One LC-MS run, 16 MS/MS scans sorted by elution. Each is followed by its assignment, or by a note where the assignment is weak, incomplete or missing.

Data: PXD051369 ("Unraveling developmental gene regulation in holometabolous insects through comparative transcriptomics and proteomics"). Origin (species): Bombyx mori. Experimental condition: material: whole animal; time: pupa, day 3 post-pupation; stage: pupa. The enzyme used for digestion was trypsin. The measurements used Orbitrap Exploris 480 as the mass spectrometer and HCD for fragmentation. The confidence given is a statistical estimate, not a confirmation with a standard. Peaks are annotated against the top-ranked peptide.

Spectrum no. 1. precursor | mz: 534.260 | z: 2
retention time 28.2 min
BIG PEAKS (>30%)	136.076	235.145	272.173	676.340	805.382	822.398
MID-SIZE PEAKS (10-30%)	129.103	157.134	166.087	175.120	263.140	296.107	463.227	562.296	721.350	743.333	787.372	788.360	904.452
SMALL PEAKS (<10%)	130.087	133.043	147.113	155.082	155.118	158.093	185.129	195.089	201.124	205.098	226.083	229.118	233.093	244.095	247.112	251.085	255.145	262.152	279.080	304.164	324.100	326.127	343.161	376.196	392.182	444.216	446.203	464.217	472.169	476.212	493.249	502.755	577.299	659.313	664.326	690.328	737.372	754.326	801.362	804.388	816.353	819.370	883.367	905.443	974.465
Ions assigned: 175.120 = y1; 262.152 = y2; 376.196 = y3; 463.227 = y4; 562.296 = y5; 676.340 = y6; 805.382 = y7; 904.452 = y8; 263.140 = b2; 392.182 = b3; 158.093 = y1-NH3; 446.203 = y4-NH3; 659.313 = y6-NH3; 787.372 = y7-H2O; 444.216 = y8-NH3++; 788.360 = b7-H2O; 235.145 = a2; 201.124 = internal VE-CO; 226.083 = internal EN-H2O; 229.118 = internal VE; 244.095 = internal EN; 343.161 = internal VEN; 136.076 = immonium Y
Best candidate: YVENVSNSR - 0.99
PTMs: none
Bonds covered: 8 of 8

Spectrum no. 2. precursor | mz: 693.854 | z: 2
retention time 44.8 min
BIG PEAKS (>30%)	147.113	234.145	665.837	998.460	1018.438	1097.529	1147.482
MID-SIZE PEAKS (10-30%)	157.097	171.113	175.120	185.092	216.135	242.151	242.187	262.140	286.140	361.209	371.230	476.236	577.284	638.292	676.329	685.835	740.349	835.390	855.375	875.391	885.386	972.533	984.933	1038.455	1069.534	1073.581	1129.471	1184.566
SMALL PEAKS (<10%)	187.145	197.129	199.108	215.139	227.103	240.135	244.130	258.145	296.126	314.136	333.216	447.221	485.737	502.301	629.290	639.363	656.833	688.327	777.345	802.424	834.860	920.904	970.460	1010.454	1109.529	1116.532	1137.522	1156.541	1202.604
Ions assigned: 147.113 = y1; 502.301 = y4; 639.363 = y5; 802.424 = y6; 972.533 = y8; 1073.581 = y9; 185.092 = b2; 314.136 = b3; 258.145 = y2-NH3; 371.230 = y3-NH3; 296.126 = b3-H2O; 157.097 = a2; 286.140 = a3
Best candidate: SPETGLYHNLQK - 0.99
PTMs: none
Bonds covered: 7 of 11

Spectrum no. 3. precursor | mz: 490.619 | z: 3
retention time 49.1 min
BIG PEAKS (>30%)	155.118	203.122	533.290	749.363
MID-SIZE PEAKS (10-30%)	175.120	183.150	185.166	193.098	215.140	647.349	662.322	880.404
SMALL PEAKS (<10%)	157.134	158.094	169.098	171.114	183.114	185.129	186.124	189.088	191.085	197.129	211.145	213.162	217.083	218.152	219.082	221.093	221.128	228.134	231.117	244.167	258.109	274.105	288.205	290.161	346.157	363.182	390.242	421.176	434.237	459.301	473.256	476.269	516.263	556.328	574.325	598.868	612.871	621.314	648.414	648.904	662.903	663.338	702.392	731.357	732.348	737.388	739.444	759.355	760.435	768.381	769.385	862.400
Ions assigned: 702.392 = y7; 213.162 = b2; 185.166 = a2
Best candidate: IVLAGNSLGNAANKK - 0.60
Likely also present: VMSEGLGMR (2+), giving 175.120 = y1; 231.117 = b2; 363.182 = y3; 476.269 = y4; 533.290 = y5; 749.363 = y7; 880.404 = y8

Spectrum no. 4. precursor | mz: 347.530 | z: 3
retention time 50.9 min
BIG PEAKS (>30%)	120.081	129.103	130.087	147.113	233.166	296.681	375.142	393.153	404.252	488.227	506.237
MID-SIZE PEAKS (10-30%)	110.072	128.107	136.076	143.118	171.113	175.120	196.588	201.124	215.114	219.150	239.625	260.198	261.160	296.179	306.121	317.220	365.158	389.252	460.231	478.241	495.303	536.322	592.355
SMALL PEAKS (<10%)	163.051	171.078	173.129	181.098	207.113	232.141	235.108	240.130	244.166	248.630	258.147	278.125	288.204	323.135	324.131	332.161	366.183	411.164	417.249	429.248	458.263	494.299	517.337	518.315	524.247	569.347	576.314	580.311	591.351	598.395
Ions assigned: 147.113 = y1; 260.198 = y2; 317.220 = y3; 404.252 = y4; 517.337 = y5; 324.131 = b3; 411.164 = b4; 524.247 = b5; 129.103 = y1-H2O; 130.087 = y1-NH3; 306.121 = b3-H2O; 393.153 = b4-H2O; 506.237 = b5-H2O; 258.147 = internal LSG; 110.072 = immonium H
Best candidate: EGHSLLSGIK - 0.99
PTMs: none
Bonds covered: 7 of 9

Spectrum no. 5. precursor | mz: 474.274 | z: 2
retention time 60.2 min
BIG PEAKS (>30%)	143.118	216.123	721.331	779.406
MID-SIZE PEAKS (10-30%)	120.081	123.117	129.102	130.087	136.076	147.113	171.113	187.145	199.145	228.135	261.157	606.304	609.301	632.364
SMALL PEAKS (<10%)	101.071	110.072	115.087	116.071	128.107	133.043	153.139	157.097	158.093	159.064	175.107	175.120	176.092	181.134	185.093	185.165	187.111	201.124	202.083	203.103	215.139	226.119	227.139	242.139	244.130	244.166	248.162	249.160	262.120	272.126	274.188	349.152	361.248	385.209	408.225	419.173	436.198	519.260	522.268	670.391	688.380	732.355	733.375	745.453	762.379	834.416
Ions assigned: 147.113 = y1; 248.162 = y2; 361.248 = y3; 632.364 = y6; 745.453 = y7; 203.103 = b2; 129.102 = y1-H2O; 130.087 = y1-NH3; 185.093 = b2-H2O; 175.107 = a2
Best candidate: TTIGVDLTK - 0.90
PTMs: none
Bonds covered: 5 of 8
Likely also present: GIGLSNFNK (2+), giving 171.113 = b2; 228.135 = b3; 261.157 = y2; 408.225 = y3; 522.268 = y4; 609.301 = y5; 779.406 = y7

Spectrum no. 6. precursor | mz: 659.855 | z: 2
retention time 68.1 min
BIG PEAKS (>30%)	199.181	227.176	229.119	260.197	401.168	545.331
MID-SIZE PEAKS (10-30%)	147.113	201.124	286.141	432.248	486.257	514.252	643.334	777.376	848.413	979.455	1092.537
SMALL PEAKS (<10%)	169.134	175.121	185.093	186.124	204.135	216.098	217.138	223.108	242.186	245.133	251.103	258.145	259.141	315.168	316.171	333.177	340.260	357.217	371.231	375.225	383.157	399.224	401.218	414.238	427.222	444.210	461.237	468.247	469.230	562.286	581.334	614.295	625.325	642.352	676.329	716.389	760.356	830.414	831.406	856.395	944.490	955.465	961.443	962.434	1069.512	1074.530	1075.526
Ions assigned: 147.113 = y1; 204.135 = y2; 333.177 = y3; 461.237 = y4; 562.286 = y5; 676.329 = y6; 777.376 = y7; 848.413 = y8; 979.455 = y9; 1092.537 = y10; 227.176 = b2; 340.260 = b3; 186.124 = y2-H2O; 315.168 = y3-H2O; 444.210 = y4-NH3; 760.356 = y7-NH3; 961.443 = y9-H2O; 962.434 = y9-NH3; 1074.530 = y10-H2O; 199.181 = a2; 316.171 = internal LMA; 1075.526 = y10-H2O M+1
Best candidate: LLLMATNTQEGK - 0.99
PTMs: none
Bonds covered: 10 of 11
Likely also present: SYNVNQYFER (2+), giving 175.121 = y1; 251.103 = b2; 614.295 = y4; 856.395 = y6; 955.465 = y7; 1069.512 = y8

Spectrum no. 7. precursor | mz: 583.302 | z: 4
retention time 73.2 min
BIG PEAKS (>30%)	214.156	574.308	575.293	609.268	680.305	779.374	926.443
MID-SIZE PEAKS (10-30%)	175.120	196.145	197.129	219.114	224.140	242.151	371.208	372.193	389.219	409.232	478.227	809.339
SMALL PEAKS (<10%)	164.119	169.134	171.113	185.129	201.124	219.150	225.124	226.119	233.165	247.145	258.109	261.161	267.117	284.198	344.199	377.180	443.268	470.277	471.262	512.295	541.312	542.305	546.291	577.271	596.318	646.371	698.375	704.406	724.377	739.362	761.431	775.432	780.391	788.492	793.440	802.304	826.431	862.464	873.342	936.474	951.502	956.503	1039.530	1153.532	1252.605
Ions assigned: 175.120 = y1; 409.232 = y3; 546.291 = y4; 780.391 = y6; 936.474 = y8; 1153.532 = y10; 577.271 = y10++; 1252.605 = y11; 739.362 = y13++; 185.129 = b2; 284.198 = b3
Best candidate: AIVAAGELQPQVGC(+57.02)GVSFHPHR - 0.90
PTMs: carbamidomethylation on C14
Bonds covered: 10 of 21

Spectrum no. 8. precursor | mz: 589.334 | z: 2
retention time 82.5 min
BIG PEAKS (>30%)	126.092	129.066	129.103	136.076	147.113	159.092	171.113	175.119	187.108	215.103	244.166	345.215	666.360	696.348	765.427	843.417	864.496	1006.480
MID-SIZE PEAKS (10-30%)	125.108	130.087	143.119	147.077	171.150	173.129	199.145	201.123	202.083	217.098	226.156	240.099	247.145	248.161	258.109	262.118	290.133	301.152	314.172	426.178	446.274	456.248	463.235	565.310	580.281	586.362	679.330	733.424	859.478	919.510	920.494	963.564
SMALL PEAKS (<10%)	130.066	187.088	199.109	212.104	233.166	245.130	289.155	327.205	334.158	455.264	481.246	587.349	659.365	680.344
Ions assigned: 175.119 = y1; 565.310 = y4; 666.360 = y5; 765.427 = y6; 864.496 = y7; 963.564 = y8; 215.103 = b2; 314.172 = b3; 187.108 = a2; 136.076 = immonium Y
Best candidate: DVVVVTINYR - 0.50; alternatively DVVVVTLNYR - 0.50
These differ only by I and L, which have the same mass.

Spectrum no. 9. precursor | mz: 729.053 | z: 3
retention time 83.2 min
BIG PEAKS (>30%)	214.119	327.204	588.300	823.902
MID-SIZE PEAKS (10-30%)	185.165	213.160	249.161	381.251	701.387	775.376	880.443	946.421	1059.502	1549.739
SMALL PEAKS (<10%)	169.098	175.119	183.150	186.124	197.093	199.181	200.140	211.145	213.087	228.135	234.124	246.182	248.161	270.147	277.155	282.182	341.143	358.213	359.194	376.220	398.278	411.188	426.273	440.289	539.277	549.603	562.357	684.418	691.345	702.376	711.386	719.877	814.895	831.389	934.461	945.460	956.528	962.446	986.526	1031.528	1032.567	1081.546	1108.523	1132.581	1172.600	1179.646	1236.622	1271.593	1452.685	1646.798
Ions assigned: 248.161 = y2; 376.220 = y3; 588.300 = y5; 701.387 = y6; 945.460 = y8; 1108.523 = y9; 1236.622 = y10; 1452.685 = y12; 1549.739 = y13; 775.376 = y13++; 1646.798 = y14; 823.902 = y14++; 880.443 = y15++; 986.526 = y17++; 214.119 = b2; 327.204 = b3; 426.273 = b4; 358.213 = y3-H2O; 359.194 = y3-NH3; 814.895 = y14-H2O++; 197.093 = b2-NH3; 186.124 = a2; 398.278 = a4; 183.150 = internal LP-CO; 185.165 = internal LV-CO; 200.140 = internal NL-CO; 211.145 = internal LP; 213.087 = internal PD; 213.160 = internal LV; 228.135 = internal NL; 411.188 = internal PPTD; 440.289 = internal NLVL
Best candidate: VNLVLPPTDKYEDIPDQTK - 0.99
PTMs: none
Bonds covered: 13 of 18

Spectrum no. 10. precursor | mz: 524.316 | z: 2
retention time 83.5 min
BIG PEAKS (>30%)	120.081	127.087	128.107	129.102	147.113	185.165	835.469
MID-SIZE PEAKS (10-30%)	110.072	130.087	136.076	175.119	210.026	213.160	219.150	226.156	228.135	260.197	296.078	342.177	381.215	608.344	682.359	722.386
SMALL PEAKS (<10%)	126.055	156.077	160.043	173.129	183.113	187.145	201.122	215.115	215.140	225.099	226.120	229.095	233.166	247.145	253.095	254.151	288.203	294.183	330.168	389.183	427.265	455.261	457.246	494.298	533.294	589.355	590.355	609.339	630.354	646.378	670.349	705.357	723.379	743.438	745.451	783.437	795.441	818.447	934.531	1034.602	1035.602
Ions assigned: 147.113 = y1; 294.183 = y2; 381.215 = y3; 494.298 = y4; 608.344 = y5; 722.386 = y6; 835.469 = y7; 934.531 = y8; 213.160 = b2; 129.102 = y1-H2O; 130.087 = y1-NH3; 705.357 = y6-NH3; 818.447 = y7-NH3; 185.165 = a2; 173.129 = internal IS-CO; 183.113 = internal IS-H2O; 201.122 = internal IS; 228.135 = internal LN; 229.095 = internal NN; 342.177 = internal LNN; 455.261 = internal LNNI; 120.081 = immonium F
Best candidate: LVLNNISFK - 0.99
PTMs: none
Bonds covered: 8 of 8

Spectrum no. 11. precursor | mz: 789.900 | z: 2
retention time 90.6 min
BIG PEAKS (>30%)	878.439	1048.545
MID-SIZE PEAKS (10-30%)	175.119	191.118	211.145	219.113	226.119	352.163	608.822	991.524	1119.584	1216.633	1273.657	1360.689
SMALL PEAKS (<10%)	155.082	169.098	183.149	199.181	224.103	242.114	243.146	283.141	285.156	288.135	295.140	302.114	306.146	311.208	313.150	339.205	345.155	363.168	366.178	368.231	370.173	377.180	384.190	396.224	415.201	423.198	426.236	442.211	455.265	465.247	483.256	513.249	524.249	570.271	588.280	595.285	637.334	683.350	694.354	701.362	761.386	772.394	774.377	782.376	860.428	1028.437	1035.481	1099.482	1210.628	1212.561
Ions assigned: 175.119 = y1; 377.180 = y3; 524.249 = y4; 595.285 = y5; 694.354 = y6; 878.439 = y8; 991.524 = y9; 1048.545 = y10; 1119.584 = y11; 1216.633 = y12; 608.822 = y12++; 1273.657 = y13; 637.334 = y13++; 1360.689 = y14; 219.113 = b2; 306.146 = b3; 363.168 = b4; 588.280 = b7; 701.362 = b8; 774.377 = y7-NH3; 860.428 = y8-H2O; 288.135 = b3-H2O; 345.155 = b4-H2O; 442.211 = b5-H2O; 513.249 = b6-H2O; 570.271 = b7-H2O; 683.350 = b8-H2O; 191.118 = a2; 155.082 = internal GP; 169.098 = internal PA; 224.103 = internal SGP-H2O; 226.119 = internal GPA; 242.114 = internal SGP; 283.141 = internal GPAG; 313.150 = internal SGPA; 339.205 = internal PAGI; 426.236 = internal PAGIS
Best candidate: AFSGPAGISPVAFSDR - 0.99
PTMs: none
Bonds covered: 12 of 15
Likely also present: GVPLIADMSSNIM(+15.99)SK (2+), giving 782.376 = y7; 1028.437 = y9; 1099.482 = y10; 1212.561 = y11

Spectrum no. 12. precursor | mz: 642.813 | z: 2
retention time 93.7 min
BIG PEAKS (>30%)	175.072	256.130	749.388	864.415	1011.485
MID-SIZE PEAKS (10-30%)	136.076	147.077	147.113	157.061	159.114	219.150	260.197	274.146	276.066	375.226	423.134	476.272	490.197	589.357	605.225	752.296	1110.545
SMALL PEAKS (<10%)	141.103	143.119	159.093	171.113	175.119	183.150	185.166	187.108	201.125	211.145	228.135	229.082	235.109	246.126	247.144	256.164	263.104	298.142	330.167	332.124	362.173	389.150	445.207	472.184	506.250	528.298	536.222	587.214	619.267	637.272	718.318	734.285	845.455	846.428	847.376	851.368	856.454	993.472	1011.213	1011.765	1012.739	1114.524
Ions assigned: 147.113 = y1; 260.197 = y2; 375.226 = y3; 476.272 = y4; 589.357 = y5; 749.388 = y6; 864.415 = y7; 1011.485 = y8; 506.250 = y8++; 1110.545 = y9; 175.072 = b2; 993.472 = y8-H2O; 157.061 = b2-H2O; 256.130 = b3-H2O; 147.077 = a2; 159.114 = internal SV-CO; 187.108 = internal SV; 219.150 = internal VF-CO; 235.109 = internal FD-CO; 247.144 = internal VF; 263.104 = internal FD; 276.066 = internal DC(+57.02); 330.167 = internal LTD; 362.173 = internal VFD; 389.150 = internal DC(+57.02)L; 423.134 = internal FDC(+57.02); 490.197 = internal DC(+57.02)LT; 536.222 = internal FDC(+57.02)L
Best candidate: SSVFDC(+57.02)LTDIK - 0.99
PTMs: carbamidomethylation on C6
Bonds covered: 9 of 10

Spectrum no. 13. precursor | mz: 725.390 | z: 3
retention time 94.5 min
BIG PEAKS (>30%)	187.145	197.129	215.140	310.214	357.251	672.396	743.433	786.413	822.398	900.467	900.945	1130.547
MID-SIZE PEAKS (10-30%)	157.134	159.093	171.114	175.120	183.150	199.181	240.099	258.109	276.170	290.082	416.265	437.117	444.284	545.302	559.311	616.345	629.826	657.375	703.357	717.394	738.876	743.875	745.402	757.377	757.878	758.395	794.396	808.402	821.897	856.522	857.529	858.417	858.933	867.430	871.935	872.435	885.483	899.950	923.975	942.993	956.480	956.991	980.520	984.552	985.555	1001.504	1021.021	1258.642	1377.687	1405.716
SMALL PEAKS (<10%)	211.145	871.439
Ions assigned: 175.120 = y1; 416.265 = y4; 545.302 = y5; 616.345 = y6; 1001.504 = y9; 1130.547 = y10; 1258.642 = y11; 629.826 = y11++; 1405.716 = y12; 703.357 = y12++; 738.876 = y13++; 867.430 = y15++; 923.975 = y16++; 980.520 = y17++; 215.140 = b2; 794.396 = y14-NH3++; 858.417 = y15-H2O++; 197.129 = b2-H2O; 310.214 = b3-H2O; 871.439 = b15-NH3++; 956.480 = b17-NH3++; 187.145 = a2; 871.935 = b15-NH3++ M+1; 872.435 = b15-NH3++ M+2
Best candidate: ITLIEQAFKEQQEAEAVAR - 0.99
PTMs: none
Bonds covered: 12 of 18
Likely also present: RTQLTGEVVYNDHEVGLQIALDSPIK (4+), giving 357.251 = y3; 444.284 = y4; 559.311 = y5; 657.375 = b6; 672.396 = y6; 743.433 = y7; 786.413 = b7; 856.522 = y8; 885.483 = b8; 984.552 = b9

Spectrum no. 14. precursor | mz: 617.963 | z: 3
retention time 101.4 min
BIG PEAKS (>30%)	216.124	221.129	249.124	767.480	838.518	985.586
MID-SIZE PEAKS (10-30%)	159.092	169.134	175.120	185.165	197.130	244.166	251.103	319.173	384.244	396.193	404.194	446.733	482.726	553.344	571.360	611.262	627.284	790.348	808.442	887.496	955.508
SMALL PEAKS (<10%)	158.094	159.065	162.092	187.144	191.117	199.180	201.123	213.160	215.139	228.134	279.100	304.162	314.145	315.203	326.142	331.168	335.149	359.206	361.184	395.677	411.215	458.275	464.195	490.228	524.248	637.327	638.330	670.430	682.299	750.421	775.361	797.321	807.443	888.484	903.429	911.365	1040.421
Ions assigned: 175.120 = y1; 335.149 = y2; 464.195 = y3; 611.262 = y4; 682.299 = y5; 797.321 = y6; 911.365 = y7; 1040.421 = y8; 213.160 = b2; 158.094 = y1-NH3; 185.165 = a2; 159.092 = immonium W
Best candidate: LVGVASWVENDAFEC(+57.02)R - 0.90
PTMs: carbamidomethylation on C15
Bonds covered: 9 of 15

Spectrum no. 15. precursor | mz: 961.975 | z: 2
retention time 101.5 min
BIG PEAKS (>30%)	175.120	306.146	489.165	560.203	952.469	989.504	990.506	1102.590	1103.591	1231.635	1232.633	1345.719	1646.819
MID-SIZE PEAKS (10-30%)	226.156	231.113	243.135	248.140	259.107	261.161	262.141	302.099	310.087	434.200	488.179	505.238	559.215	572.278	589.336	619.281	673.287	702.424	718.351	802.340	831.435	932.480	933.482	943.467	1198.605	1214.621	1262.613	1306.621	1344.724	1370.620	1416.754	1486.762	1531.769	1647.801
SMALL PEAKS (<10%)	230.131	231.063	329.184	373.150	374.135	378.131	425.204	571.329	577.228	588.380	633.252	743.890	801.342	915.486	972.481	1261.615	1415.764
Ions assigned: 262.141 = y2; 425.204 = y3; 572.278 = y4; 1261.615 = y10; 1486.762 = y12; 743.890 = y12++; 306.146 = b3
Best candidate: TGFMPKNLEFSVFYDK - 0.90
PTMs: none
Bonds covered: 6 of 15

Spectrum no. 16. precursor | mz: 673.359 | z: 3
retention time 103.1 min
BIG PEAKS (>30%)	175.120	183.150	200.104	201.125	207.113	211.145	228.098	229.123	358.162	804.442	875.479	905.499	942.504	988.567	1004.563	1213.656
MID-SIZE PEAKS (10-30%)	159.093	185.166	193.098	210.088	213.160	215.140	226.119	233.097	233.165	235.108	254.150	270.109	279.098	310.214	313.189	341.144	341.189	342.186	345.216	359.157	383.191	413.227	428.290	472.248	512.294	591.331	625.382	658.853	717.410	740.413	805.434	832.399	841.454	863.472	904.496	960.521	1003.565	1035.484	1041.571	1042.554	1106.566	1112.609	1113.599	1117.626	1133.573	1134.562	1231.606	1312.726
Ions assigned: 175.120 = y1; 413.227 = y3; 512.294 = y4; 625.382 = y5; 740.413 = y6; 841.454 = y7; 942.504 = y8; 1041.571 = y9; 1112.609 = y10; 1213.656 = y11; 1312.726 = y12; 235.108 = b2; 359.157 = internal DGSV
Best candidate: AYDGSVLVTAVTTDIVHTR - 0.99
PTMs: none
Bonds covered: 12 of 18